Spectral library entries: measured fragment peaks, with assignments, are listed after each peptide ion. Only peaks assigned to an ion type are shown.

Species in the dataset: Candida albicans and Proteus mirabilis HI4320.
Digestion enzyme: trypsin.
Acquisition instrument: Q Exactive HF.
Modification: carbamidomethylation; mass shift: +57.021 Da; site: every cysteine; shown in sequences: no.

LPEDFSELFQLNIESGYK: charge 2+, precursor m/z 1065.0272
1311.714 (rel. 101)(y11) 1198.603 (rel. 192)(y10) 1051.539 (rel. 139)(y9)
923.482 (rel. 185)(y8) 810.400 (rel. 229)(y7) 800.350 (rel. 114)(b7-H2O)
696.353 (rel. 132)(y6) 602.286 (rel. 95)(b5) 584.268 (rel. 90)(b5-H2O)
583.275 (rel. 290)(y5) 574.287 (rel. 186)(a5) 489.198 (rel. 224)(PEDF internal)
455.215 (rel. 306)(b4) 454.230 (rel. 450)(y4) 389.220 (rel. 98)(LFQ internal)
367.196 (rel. 161)(y3) 342.130 (rel. 1000)(PED internal) 340.187 (rel. 87)(b3)
276.136 (rel. 118)(FQ internal) 242.151 (rel. 108)(QL internal) 235.108 (rel. 95)(FS internal)
228.134 (rel. 128)(LN internal) 227.102 (rel. 370)(PE internal) 211.144 (rel. 230)(b2)
200.139 (rel. 103)(LN-CO internal) 199.108 (rel. 164)(PE-CO internal) 183.149 (rel. 351)(a2)
147.113 (rel. 262)(y1) 136.075 (rel. 348)(imm(Y)) 130.087 (rel. 146)(y1-NH3)
129.103 (rel. 234)(y1-H2O) 120.081 (rel. 371)(imm(F))
Posterior probability: 0.99

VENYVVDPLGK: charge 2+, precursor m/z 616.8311
727.427 (rel. 151)(y7) 628.362 (rel. 213)(y6) 529.298 (rel. 156)(y5)
414.270 (rel. 1000)(y4) 377.181 (rel. 117)(NYV internal) 343.159 (rel. 118)(b3)
317.217 (rel. 110)(y3) 278.113 (rel. 124)(NY internal) 268.165 (rel. 90)(PLG internal)
250.118 (rel. 219)(NY-CO internal) 229.117 (rel. 279)(b2) 211.143 (rel. 133)(PL internal)
204.134 (rel. 384)(y2) 201.123 (rel. 497)(a2) 183.149 (rel. 225)(PL-CO internal)
147.113 (rel. 268)(y1) 136.075 (rel. 277)(imm(Y)) 130.086 (rel. 185)(y1-NH3)
129.102 (rel. 354)(y1-H2O)
Posterior probability: 0.99

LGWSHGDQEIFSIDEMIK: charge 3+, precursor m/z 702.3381
1010.432 (rel. 457)(b9) 982.483 (rel. 310)(y8) 881.390 (rel. 206)(b8)
835.424 (rel. 317)(y7) 753.332 (rel. 160)(b7) 748.388 (rel. 131)(y6)
635.303 (rel. 192)(y5) 520.281 (rel. 153)(y4) 445.194 (rel. 188)(SIDE internal)
391.237 (rel. 145)(y3) 376.116 (rel. 261)(DEM internal) 358.162 (rel. 131)(IDE internal)
316.150 (rel. 128)(SID internal) 260.196 (rel. 157)(y2) 245.077 (rel. 329)(DE internal)
243.133 (rel. 134)(EI internal) 225.099 (rel. 123)(SH internal) 171.113 (rel. 292)(b2)
159.092 (rel. 210)(imm(W)) 147.113 (rel. 200)(y1) 130.086 (rel. 131)(y1-NH3)
129.103 (rel. 115)(y1-H2O) 120.081 (rel. 1000)(imm(F))
Posterior probability: 0.99

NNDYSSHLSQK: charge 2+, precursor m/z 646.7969
786.405 (rel. 384)(y7) 699.374 (rel. 314)(y6) 475.288 (rel. 441)(y4)
362.203 (rel. 510)(y3) 258.142 (rel. 312)(y2-NH3) 257.160 (rel. 330)(y2-H2O)
229.094 (rel. 634)(b2) 212.066 (rel. 797)(b2-NH3) 147.113 (rel. 782)(y1)
136.075 (rel. 777)(imm(Y)) 130.086 (rel. 567)(y1-NH3) 129.102 (rel. 1000)(y1-H2O)
Posterior probability: 0.98